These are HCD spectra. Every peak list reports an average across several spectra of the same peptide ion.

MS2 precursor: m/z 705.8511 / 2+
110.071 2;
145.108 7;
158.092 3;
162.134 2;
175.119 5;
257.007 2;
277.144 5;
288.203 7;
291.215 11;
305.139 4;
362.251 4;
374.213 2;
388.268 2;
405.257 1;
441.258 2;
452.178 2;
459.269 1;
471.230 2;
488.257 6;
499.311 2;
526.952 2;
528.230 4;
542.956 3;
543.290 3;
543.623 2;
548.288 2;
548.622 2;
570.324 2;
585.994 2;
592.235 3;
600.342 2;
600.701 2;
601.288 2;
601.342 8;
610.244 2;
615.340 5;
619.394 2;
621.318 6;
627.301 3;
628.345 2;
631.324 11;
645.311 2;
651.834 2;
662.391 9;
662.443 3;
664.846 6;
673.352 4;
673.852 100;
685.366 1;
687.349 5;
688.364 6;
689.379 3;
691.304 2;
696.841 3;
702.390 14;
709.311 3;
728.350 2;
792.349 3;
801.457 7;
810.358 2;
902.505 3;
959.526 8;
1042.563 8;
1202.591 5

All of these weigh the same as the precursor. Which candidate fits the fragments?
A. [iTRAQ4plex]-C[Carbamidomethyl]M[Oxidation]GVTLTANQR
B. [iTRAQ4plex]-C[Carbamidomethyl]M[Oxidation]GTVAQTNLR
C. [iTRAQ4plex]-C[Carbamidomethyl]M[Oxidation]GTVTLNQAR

[iTRAQ4plex]-C[Carbamidomethyl]M[Oxidation]GTVTLNQAR, candidate C.

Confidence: 99%
Labelled peaks: 145.108 (cleaved tag), 158.092 (y1-NH3), 175.119 (y1), 277.144 (a1), 305.139 (b1), 374.213 (y3), 452.178 (b2), 471.230 (y4-NH3), 488.257 (y4), 592.235 (b4-H2O), 601.342 (y5), 610.244 (b4), 645.311 (b5-CH4SO), 673.852 (prec-CH4SO²⁺), 685.366 (y6-NH3), 691.304 (b5-H2O), 696.841 (prec-H2O²⁺), 702.390 (y6), 709.311 (b5), 792.349 (b6-H2O), 801.457 (y7), 810.358 (b6), 902.505 (y8), 959.526 (y9), 1042.563 (y10-CH4SO)